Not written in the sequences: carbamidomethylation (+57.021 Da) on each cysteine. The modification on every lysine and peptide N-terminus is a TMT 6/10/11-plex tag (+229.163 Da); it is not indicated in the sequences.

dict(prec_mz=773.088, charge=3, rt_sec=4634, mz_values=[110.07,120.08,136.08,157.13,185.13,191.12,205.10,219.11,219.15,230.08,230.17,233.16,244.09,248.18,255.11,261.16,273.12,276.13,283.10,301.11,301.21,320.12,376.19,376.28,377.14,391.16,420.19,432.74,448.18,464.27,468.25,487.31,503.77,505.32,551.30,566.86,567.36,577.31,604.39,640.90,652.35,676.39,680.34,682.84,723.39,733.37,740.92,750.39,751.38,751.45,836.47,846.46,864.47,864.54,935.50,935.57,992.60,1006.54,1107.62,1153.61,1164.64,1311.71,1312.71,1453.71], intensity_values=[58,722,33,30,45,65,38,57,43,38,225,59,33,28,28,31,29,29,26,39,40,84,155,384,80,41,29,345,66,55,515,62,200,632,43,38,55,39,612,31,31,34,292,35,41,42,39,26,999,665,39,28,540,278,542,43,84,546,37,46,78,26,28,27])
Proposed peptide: AYSEALAAFGN(+0.98)GALFVEK [high, 99%]
PTMs: deamidation on N11
Cleavages seen: 17 of 17
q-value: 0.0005
Neutral mass: 2316.242 Da
Residues whose order the peaks leave open: none
Fragment ions: immonium F at 120.08; immonium Y at 136.08; int AL-CO at 157.13; int AL at 185.13; int AF-CO at 191.12; int FG at 205.10; int AF at 219.11; int GN(+0.98)G at 230.08; cleaved tag at 230.17; int LF-CO at 233.16; int N(+0.98)GA at 244.09; int LF at 261.16; int AFG at 276.13; int GN(+0.98)GA at 301.11; b(1) at 301.21; int FGN(+0.98) at 320.12; y(1) at 376.28; int FGN(+0.98)G at 377.14; int AFGN(+0.98) at 391.16; b(2) at 464.27; y(2)-H2O at 487.31; y(2) at 505.32; b(3) at 551.30; y(3) at 604.39; a(4) at 652.35; b(4) at 680.34; a(5) at 723.39; b(5)-H2O at 733.37; b(5) at 751.38; y(4) at 751.45; a(6) at 836.47; b(6)-H2O at 846.46; b(6) at 864.47; y(5) at 864.54; b(7) at 935.50; y(6) at 935.57; y(7) at 992.60; b(8) at 1006.54; y(8) at 1107.62; b(9) at 1153.61; y(9) at 1164.64; y(10) at 1311.71; y(10) 13C at 1312.71; b(13) at 1453.71

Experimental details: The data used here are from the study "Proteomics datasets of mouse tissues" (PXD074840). The analysed material came from Mus musculus. Experimental condition: strain: C57BL/6N; sex: male and female mixed in TMT set. Digestion: trypsin. Spectra were recorded on Orbitrap Exploris 240 using HCD fragmentation.